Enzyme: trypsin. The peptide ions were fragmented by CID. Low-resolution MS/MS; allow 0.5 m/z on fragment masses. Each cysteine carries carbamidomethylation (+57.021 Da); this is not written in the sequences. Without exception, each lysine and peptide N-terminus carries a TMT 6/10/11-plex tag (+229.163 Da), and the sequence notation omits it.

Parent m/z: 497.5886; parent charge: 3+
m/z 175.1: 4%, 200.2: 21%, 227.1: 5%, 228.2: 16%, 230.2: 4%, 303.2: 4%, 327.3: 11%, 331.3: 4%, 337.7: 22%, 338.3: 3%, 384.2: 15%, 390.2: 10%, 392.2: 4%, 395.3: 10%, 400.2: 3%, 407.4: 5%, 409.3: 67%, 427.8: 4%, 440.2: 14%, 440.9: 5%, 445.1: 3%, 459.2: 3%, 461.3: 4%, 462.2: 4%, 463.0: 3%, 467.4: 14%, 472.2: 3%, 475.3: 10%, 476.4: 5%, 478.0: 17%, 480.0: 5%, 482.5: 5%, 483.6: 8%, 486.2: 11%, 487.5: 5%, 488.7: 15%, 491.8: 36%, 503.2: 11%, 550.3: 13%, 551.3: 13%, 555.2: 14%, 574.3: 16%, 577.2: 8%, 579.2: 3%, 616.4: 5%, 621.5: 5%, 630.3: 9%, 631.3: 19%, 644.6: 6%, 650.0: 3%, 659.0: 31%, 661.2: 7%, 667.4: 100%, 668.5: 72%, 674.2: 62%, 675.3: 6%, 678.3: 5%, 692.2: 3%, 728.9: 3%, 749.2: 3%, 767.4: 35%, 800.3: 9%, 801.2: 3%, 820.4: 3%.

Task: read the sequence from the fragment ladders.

The 3+ precursor ion, m/z 497.5886, has neutral mass 1489.744 Da.

From the C-terminus, the y series, with water plus one proton (19.018) as its origin:
y1 175.1: +156.1 = R
y3 392.2: +217.1 = a gap, perhaps C(+57.02) + G
y5 577.2: +185.0 = a gap, perhaps A + N, or G + Q
y6 674.2: +97.0 = P
From the last y ion up to MH+: 816.6 = a gap (residues unknown)

b series from the N-terminal end, starting value H+ (1.007):
b1 390.2: +389.2 = C(+57.02) with the terminal +229.16
b2 503.2: +113.0 = L/I
b3 574.3: +71.1 = A
b4 661.2: +86.9 = S

The complement of y 674.2 lies 156.4 from b 661.2: R

Together the steps give CLASRP[185.0][217.1]R, with each open stretch written as its mass. I and L are not distinguished.

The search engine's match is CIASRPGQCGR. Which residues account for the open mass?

GQ accounts for the 185.0 gap (calc. 185.080).
C[Carbamidomethyl]G accounts for the 217.1 gap (calc. 217.052).
Calculated mass 1489.744 Da; observed 1489.744 Da.

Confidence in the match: near certain
Peaks accounted for:
- 175.1: y1
- 392.2: y3
- 577.2: y5
- 674.2: y6
- 337.7: y6++
- 459.2: y8++
- 390.2: b1
- 503.2: b2
- 574.3: b3
- 661.2: b4
- 409.3: b5++
- 550.3: b8++
- 630.3: b9++
- 659.0: b10++
- 475.3: a2
- 491.8: parent-H2O+++
- 675.3: y6 isotope